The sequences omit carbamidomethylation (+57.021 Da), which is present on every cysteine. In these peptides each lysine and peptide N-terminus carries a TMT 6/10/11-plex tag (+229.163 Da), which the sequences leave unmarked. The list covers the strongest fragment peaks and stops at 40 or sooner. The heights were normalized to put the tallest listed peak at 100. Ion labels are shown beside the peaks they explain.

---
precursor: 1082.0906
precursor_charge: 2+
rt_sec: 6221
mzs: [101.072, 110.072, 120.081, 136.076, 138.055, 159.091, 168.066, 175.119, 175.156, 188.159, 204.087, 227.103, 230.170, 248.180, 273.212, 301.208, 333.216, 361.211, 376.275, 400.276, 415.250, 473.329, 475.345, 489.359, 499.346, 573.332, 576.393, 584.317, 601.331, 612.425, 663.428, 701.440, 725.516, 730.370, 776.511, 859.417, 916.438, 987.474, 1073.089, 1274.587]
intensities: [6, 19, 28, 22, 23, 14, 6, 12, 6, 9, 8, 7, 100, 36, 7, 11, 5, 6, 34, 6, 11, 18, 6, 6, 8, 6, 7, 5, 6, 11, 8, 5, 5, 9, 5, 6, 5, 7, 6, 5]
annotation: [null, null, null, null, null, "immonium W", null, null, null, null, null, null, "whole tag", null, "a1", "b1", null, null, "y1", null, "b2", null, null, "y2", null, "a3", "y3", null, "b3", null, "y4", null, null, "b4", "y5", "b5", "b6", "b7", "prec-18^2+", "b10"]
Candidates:
#1 ANWEEGAASELLSSLK 99%
Modified residues: only the fixed ones
Calculated mass: 2162.1625 Da
Mass error: +1.9 ppm
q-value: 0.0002
Source protein: Apolipoprotein B (APOB, E1BNR0)
Position in protein: 4049-4064
Order not fixed by the main ion series: A8-E10

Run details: Organism(s): Bos taurus. Conditions of this sample: material: serum. Protein digestion was performed with trypsin. Instrument | Q Exactive.